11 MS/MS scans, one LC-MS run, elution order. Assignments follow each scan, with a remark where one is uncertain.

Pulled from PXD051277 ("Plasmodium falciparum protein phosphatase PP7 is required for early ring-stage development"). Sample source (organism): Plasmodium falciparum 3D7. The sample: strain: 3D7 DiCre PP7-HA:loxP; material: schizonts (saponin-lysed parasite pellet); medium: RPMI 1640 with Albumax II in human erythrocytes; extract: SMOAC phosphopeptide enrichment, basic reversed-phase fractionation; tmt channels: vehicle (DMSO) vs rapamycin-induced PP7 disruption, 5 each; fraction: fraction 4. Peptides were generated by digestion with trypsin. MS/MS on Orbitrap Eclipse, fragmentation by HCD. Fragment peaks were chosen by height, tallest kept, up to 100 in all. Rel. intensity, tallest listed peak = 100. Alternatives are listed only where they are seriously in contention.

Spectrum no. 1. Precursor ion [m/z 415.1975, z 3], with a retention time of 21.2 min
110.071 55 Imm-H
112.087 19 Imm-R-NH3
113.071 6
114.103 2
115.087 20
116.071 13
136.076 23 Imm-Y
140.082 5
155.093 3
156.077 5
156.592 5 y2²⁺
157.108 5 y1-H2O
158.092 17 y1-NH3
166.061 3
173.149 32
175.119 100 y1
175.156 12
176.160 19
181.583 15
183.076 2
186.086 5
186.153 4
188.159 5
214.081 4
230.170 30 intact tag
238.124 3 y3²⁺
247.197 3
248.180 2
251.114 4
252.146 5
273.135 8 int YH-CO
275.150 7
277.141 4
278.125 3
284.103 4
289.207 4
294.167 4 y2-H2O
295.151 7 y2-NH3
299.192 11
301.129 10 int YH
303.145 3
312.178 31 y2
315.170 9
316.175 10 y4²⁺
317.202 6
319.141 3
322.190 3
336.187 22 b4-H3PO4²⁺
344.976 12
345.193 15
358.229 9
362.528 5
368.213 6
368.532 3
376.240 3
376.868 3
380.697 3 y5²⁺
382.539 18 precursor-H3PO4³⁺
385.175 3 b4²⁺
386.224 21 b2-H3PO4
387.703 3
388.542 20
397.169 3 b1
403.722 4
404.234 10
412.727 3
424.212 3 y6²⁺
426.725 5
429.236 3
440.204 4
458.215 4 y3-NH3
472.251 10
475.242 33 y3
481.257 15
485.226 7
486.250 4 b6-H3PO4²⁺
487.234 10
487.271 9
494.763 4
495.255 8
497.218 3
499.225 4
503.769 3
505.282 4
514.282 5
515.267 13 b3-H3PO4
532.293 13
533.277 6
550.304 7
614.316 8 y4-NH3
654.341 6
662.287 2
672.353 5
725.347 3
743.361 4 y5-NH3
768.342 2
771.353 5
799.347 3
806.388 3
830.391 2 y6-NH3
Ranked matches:
1) [+229.1629]-S[+79.9663]SERYHR (80%)
2) [+229.1629]-SS[+79.9663]ERYHR (20%)
The peaks do not settle the modification site.
Protein's organism: Plasmodium falciparum | Measured neutral mass: 1242.571 Da

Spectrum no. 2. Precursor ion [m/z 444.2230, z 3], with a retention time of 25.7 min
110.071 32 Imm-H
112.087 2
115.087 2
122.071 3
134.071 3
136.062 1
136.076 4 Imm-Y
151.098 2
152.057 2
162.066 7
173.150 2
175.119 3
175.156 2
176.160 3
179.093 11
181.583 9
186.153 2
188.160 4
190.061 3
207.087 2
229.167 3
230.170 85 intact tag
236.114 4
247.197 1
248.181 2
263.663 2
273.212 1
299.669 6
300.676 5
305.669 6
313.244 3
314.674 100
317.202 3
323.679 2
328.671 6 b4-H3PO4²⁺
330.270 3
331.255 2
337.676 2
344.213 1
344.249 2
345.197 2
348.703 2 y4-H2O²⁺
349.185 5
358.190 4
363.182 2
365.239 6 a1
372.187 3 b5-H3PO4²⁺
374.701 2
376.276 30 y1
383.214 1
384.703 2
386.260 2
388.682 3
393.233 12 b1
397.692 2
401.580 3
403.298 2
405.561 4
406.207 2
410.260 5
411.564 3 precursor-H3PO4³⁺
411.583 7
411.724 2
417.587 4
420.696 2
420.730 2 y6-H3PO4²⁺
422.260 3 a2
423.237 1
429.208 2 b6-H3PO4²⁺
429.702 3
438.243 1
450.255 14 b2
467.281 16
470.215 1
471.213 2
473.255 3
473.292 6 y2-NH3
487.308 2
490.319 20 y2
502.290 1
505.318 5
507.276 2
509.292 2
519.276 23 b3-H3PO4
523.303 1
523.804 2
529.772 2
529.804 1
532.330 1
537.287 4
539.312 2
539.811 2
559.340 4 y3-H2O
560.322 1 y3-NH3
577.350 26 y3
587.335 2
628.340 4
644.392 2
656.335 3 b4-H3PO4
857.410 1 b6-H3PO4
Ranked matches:
1) [+229.1629]-YGS[+79.9663]HSNK[+229.1629] (75%)
2) [+229.1629]-YGSHS[+79.9663]NK[+229.1629] (25%)
The peaks do not settle the modification site.
Protein's organism: Plasmodium falciparum | Measured neutral mass: 1329.647 Da

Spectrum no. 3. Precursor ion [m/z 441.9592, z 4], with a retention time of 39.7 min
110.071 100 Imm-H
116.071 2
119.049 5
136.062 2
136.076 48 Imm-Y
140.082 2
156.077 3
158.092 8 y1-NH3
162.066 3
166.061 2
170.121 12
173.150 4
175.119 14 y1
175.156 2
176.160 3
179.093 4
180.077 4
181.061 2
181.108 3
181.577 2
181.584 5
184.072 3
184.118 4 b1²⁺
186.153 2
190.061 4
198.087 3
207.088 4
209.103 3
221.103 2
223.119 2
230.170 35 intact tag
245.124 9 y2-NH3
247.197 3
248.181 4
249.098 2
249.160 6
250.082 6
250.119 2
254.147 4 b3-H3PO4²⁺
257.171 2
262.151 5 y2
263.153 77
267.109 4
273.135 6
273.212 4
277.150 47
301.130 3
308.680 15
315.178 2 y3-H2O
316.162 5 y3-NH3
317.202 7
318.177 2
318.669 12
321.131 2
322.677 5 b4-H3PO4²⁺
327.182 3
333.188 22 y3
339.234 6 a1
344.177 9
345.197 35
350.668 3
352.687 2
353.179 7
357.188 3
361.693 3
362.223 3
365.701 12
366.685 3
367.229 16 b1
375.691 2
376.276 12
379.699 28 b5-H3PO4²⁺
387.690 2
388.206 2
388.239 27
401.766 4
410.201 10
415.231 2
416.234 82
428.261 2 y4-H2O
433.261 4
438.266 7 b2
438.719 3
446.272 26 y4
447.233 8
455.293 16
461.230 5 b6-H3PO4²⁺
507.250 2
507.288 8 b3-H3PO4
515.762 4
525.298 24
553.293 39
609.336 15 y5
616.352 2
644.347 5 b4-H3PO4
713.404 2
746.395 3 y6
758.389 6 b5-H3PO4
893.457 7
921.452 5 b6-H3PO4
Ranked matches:
1) [+229.1629]-HAS[+79.9663]HNYHYLASR (99%)
Monoisotopic mass: 1763.8096 Da | Error: -1.1 ppm | Bonds covered: 8 of 11 | Protein's organism: Plasmodium falciparum | Measured neutral mass: 1763.808 Da

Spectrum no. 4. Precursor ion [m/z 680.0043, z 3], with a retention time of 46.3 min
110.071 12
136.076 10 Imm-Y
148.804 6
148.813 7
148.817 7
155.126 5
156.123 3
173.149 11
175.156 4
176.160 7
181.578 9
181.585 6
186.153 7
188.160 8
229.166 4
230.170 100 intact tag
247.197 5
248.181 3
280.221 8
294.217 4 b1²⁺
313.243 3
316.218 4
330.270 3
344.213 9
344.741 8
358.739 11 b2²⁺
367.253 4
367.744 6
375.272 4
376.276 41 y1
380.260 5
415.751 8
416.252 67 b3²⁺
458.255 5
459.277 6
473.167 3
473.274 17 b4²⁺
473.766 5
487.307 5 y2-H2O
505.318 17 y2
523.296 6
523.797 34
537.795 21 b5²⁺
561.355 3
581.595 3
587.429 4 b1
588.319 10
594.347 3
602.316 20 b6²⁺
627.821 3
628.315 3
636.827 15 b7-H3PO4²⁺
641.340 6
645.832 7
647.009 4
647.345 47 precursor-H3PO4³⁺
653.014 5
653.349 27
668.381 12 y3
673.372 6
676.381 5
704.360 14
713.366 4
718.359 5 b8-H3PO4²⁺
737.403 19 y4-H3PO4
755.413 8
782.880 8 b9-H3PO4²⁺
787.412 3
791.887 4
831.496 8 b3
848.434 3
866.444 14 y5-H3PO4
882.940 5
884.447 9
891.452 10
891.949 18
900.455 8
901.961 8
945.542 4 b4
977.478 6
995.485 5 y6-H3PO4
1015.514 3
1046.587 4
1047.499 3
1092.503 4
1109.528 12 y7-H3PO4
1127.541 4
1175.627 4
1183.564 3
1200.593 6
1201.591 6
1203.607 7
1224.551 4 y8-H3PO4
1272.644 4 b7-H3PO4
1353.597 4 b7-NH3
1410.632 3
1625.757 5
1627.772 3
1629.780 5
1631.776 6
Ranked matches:
1) [+229.1629]-K[+229.1629]EDNEES[+79.9663]YEK[+229.1629] (99%)
Monoisotopic mass: 2036.9912 Da | Error: -0.1 ppm | Bonds covered: 9 of 9 | Protein's organism: Plasmodium falciparum | Measured neutral mass: 2036.991 Da

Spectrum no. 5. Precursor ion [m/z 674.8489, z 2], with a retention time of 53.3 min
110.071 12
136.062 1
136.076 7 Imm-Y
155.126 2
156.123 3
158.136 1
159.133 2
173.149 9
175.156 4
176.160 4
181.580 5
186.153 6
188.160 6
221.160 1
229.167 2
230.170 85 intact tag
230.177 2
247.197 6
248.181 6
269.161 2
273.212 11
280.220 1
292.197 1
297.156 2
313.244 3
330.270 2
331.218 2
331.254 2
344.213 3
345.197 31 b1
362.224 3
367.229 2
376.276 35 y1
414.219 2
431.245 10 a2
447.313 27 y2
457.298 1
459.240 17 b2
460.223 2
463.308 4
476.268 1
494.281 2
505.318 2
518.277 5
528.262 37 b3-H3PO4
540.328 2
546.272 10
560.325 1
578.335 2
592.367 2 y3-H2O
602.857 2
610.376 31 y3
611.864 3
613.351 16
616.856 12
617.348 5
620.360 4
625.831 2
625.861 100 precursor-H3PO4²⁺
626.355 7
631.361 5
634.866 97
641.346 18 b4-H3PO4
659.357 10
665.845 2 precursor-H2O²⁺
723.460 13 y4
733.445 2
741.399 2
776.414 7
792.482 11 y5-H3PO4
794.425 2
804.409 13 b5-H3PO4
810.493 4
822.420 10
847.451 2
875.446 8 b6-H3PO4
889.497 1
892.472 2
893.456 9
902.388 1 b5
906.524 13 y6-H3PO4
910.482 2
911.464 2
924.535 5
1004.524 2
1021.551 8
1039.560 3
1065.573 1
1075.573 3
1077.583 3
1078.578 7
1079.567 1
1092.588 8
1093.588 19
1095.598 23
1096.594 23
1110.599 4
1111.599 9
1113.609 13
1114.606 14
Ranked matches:
1) [+229.1629]-DNS[+79.9663]IYAK[+229.1629] (99%)
Monoisotopic mass: 1347.6841 Da | Error: -0.7 ppm | Bonds covered: 6 of 6 | Protein's organism: Plasmodium falciparum | Measured neutral mass: 1347.683 Da

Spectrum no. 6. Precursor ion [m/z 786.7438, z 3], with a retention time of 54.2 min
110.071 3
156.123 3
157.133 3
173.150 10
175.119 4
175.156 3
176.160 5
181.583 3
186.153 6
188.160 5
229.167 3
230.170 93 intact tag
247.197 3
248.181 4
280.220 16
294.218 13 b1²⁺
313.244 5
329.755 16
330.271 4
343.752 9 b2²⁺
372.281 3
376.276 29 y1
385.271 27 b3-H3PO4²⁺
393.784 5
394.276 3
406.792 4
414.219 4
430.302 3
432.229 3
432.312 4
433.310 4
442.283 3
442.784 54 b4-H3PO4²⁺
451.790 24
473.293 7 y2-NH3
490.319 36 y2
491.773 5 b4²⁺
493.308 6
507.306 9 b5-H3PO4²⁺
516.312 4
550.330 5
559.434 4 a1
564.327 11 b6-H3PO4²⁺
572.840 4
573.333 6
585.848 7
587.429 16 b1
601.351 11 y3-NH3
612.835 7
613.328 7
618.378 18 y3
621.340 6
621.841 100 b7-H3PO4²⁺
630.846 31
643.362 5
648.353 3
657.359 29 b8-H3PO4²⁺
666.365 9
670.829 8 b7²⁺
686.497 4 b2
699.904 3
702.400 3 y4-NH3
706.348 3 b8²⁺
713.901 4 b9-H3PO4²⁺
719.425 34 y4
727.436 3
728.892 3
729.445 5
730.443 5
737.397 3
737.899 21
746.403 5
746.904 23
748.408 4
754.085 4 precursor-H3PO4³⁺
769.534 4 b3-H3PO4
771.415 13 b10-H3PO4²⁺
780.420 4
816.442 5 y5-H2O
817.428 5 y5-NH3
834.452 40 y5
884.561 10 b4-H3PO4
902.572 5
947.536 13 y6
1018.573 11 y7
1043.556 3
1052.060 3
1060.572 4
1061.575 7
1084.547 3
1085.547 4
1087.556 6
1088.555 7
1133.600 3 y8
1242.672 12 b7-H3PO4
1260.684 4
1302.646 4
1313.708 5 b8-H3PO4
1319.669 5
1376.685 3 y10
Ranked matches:
1) [+229.1629]-K[+229.1629]VT[+79.9663]DENDAIDTQNK[+229.1629] (99%)
Monoisotopic mass: 2357.2084 Da | Error: +0.5 ppm | Bonds covered: 11 of 13 | Measured neutral mass: 2357.210 Da

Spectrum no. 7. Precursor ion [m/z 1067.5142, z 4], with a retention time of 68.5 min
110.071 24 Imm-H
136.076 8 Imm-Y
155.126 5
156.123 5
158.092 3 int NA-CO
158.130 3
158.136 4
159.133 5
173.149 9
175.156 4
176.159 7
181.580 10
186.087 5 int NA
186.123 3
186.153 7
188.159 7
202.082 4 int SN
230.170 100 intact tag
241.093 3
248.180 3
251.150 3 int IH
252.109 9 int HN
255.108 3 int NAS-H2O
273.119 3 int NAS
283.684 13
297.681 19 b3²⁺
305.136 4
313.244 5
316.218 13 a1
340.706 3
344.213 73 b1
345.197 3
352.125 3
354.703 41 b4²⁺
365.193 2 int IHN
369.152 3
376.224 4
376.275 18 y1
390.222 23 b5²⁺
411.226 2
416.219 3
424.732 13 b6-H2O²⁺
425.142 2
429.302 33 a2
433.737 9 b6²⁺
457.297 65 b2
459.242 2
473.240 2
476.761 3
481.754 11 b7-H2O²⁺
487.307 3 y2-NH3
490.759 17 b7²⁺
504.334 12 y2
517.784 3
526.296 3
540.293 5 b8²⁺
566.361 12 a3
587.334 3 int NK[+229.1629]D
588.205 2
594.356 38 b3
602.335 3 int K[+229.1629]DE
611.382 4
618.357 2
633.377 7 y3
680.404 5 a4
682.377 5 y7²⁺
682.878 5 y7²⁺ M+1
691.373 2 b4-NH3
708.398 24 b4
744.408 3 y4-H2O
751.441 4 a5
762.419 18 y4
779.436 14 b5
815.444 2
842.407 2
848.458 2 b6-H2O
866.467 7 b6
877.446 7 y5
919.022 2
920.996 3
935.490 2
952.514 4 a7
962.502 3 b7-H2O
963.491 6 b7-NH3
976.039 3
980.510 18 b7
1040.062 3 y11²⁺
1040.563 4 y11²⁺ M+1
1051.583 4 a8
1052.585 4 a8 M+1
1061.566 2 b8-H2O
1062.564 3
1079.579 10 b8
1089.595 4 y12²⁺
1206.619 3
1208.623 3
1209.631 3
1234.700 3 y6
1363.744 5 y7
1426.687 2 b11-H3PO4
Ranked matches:
1) [+229.1629]-NIHNASNVYS[+79.9663]DGS[+79.9663]NQVVENK[+229.1629]DEK[+229.1629]DEEQK[+229.1629] (95%)
Monoisotopic mass: 4266.0290 Da | Error: -0.3 ppm | Bonds covered: 17 of 27 | Protein's organism: Plasmodium falciparum | Measured neutral mass: 4266.028 Da

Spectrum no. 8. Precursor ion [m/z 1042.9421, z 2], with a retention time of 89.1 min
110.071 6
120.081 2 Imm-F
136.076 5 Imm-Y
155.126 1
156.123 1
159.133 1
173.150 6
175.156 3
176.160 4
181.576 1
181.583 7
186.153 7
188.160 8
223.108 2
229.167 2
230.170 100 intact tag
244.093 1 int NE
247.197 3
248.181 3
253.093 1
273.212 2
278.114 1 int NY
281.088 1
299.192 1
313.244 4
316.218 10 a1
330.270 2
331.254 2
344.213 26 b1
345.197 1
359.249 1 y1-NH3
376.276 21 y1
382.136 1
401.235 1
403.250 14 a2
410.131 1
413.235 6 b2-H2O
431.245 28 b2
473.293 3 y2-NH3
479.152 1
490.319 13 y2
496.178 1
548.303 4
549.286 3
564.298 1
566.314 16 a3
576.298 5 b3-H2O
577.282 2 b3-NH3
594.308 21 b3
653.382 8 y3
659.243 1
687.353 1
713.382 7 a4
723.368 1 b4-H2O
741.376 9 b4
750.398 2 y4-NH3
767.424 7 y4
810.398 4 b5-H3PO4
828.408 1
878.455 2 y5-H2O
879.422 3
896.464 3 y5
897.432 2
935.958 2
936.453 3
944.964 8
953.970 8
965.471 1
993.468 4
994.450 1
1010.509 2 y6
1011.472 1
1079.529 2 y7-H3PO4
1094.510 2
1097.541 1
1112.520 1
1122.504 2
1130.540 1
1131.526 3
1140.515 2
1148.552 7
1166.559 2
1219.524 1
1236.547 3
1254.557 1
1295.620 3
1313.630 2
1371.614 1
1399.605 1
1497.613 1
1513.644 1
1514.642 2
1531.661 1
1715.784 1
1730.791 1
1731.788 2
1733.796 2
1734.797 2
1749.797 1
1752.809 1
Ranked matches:
1) [+229.1629]-NSYFS[+79.9663]S[+79.9663]NENYNK[+229.1629] (99%)
Monoisotopic mass: 2083.8695 Da | Error: +0.1 ppm | Bonds covered: 10 of 11 | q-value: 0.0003 | Protein's organism: Plasmodium falciparum | Measured neutral mass: 2083.870 Da

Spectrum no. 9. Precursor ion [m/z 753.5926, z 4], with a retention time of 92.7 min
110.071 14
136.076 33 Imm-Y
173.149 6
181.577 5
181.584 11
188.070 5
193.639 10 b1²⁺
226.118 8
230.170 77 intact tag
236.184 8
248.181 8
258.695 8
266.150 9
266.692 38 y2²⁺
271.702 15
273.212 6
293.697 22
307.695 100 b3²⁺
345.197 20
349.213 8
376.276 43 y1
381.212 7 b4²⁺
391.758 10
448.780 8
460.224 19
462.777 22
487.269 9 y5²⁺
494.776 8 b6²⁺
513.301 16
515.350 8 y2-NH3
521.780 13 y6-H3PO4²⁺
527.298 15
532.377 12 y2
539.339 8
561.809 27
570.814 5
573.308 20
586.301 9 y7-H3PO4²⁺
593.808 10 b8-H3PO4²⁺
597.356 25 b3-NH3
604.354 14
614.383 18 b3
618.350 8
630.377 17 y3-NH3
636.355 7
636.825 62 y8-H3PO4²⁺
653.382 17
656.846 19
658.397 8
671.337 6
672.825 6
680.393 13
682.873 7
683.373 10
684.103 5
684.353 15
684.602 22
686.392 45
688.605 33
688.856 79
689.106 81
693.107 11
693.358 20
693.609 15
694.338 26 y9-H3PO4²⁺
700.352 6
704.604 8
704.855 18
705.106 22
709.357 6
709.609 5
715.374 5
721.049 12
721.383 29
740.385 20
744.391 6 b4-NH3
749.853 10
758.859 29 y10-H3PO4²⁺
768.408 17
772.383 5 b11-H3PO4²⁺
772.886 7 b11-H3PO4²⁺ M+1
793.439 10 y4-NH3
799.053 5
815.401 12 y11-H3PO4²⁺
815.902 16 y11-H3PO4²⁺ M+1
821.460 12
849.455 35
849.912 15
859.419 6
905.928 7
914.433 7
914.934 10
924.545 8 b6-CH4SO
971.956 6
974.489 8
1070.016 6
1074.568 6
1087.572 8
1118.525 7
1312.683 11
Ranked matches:
1) [+229.1629]-RLDM[+15.9949]LNES[+79.9663]LEDTES[+79.9663]YYDRK[+229.1629] (98%)
Monoisotopic mass: 3010.3438 Da | Error: -0.8 ppm | Bonds covered: 7 of 18 | Protein's organism: Plasmodium falciparum | Measured neutral mass: 3010.341 Da

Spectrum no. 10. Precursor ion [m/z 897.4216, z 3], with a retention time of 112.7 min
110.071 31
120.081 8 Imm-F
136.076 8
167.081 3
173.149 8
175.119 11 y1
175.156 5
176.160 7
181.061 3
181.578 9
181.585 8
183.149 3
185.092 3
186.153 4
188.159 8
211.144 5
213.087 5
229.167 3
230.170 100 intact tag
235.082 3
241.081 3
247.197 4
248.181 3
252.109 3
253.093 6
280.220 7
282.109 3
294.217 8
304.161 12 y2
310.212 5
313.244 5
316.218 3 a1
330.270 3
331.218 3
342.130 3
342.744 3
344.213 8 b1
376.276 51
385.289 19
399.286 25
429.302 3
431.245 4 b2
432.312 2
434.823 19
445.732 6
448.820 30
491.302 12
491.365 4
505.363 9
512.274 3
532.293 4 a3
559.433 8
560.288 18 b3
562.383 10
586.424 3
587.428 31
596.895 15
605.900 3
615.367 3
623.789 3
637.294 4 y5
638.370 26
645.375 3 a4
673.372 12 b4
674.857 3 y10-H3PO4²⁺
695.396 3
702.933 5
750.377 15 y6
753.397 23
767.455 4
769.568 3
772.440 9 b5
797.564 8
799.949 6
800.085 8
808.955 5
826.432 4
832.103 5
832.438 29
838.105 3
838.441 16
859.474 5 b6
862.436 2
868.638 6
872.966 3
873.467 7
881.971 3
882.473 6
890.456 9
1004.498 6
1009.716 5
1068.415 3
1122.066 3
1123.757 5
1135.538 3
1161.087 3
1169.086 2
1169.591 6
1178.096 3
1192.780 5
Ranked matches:
1) [+229.1629]-NSEIVSFAS[+79.9663]GK[+229.1629]S[+79.9663]DIGFEER (80%)
2) [+229.1629]-NSEIVS[+79.9663]FASGK[+229.1629]S[+79.9663]DIGFEER (5%)
The peaks do not settle the modification site.
Protein's organism: Plasmodium falciparum | Measured neutral mass: 2689.243 Da

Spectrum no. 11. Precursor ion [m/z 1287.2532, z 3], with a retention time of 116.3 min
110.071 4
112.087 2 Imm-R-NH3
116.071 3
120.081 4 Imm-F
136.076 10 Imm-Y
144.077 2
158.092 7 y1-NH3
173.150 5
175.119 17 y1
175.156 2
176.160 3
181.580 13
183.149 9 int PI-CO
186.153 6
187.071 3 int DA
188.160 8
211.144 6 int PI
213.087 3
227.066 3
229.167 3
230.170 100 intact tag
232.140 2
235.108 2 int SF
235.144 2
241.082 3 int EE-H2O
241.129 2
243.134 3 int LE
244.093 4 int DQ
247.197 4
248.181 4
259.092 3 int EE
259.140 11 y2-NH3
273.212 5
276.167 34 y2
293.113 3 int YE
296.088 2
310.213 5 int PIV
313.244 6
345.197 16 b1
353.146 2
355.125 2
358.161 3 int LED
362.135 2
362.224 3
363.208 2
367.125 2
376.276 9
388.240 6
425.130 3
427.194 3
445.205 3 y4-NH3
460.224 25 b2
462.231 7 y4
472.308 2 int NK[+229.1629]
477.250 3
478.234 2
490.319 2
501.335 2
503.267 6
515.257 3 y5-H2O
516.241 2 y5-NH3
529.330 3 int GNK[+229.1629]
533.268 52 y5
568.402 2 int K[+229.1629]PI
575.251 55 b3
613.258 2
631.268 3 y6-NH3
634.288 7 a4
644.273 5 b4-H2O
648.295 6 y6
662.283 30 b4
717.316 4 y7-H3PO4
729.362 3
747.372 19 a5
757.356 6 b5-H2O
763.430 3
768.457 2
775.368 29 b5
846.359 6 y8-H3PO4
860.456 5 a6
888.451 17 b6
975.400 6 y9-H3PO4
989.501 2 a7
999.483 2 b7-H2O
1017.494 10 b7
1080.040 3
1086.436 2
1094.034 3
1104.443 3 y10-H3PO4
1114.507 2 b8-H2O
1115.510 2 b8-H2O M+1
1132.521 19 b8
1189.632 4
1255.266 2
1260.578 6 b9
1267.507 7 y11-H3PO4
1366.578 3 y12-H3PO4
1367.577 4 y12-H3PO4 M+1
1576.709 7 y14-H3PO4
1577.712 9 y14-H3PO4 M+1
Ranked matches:
1) [+229.1629]-DDDSLLEDQYSFGNK[+229.1629]PIVYEEES[+79.9663]DAGETR (99%)
Monoisotopic mass: 3858.7403 Da | Error: -0.6 ppm | Bonds covered: 14 of 28 | Protein's organism: Plasmodium falciparum | Measured neutral mass: 3858.738 Da